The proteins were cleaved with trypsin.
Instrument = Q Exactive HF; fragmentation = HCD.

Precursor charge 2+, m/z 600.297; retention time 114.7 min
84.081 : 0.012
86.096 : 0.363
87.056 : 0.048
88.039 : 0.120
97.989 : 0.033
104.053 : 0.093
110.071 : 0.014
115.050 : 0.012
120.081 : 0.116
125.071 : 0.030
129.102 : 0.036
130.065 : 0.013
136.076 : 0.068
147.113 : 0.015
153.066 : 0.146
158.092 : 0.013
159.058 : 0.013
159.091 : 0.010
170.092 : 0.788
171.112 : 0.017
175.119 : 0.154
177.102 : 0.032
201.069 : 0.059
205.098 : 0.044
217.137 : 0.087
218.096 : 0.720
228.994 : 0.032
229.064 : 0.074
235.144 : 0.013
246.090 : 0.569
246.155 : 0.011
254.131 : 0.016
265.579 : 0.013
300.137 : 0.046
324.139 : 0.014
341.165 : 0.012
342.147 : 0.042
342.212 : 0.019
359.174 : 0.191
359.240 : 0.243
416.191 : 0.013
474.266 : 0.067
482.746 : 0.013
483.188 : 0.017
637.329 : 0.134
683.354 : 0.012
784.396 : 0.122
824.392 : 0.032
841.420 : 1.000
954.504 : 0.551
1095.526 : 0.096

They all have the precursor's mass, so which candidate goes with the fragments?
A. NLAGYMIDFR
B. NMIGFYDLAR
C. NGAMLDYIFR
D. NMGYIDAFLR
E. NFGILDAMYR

Option B. b and y ions matched in the spectrum: 1 for A, 11 for B, 1 for C, 3 for D and 1 for E.

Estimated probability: 99%
Fragment ions: Imm-L/I (86.096); a1 (87.056); Imm-D (88.039); Imm-M (104.053); Imm-F (120.081); Imm-Y (136.076); y1-NH3 (158.092); internal-IG (171.112); y1 (175.119); internal-GF-CO (177.102); internal-GF (205.098); a2 (218.096); b2-NH3 (229.064); b2 (246.090); y2 (246.155); b3-H2O (341.165); b3-NH3 (342.147); y3-NH3 (342.212); b3 (359.174); y3 (359.240); b4 (416.191); y4 (474.266); internal-GFYD (483.188); y5 (637.329); y6 (784.396); y7-NH3 (824.392); y7 (841.420); y8 (954.504)